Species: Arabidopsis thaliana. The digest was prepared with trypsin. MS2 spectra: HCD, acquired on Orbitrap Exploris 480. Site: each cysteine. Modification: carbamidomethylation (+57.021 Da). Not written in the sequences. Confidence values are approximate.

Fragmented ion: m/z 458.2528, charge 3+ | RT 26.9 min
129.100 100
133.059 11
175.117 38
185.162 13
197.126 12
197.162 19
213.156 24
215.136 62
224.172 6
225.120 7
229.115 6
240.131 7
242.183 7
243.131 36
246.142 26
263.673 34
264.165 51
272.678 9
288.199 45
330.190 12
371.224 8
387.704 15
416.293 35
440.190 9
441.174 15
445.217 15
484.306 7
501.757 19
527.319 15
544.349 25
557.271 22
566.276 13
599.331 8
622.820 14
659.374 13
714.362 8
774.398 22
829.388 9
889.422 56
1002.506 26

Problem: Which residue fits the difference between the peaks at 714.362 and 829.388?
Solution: The distance between the peaks is 115.026, which fits the residue mass of aspartate (D), 115.027.

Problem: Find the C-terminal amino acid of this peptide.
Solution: It is arginine (R).

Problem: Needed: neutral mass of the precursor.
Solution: Using (m/z − 1.00728) × 3, the mass is 1371.737 Da.

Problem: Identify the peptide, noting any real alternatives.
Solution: KLEIDDDQKLR (confidence 0.99)

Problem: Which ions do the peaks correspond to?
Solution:
mz,ion
175.117,y_1
288.199,y_2
416.293,y_3
544.349,y_4
272.678,y_4 2+
659.374,y_5
330.190,y_5 2+
774.398,y_6
387.704,y_6 2+
889.422,y_7
445.217,y_7 2+
1002.506,y_8
501.757,y_8 2+
566.276,y_9 2+
622.820,y_10 2+
242.183,b_2
371.224,b_3
484.306,b_4
599.331,b_5
714.362,b_6
829.388,b_7
527.319,y_4-NH3
264.165,y_4-NH3 2+
557.271,y_9-H2O 2+
224.172,b_2-H2O
215.136,internal-LE-CO
225.120,internal-LE-H2O
229.115,internal-ID
243.131,internal-LE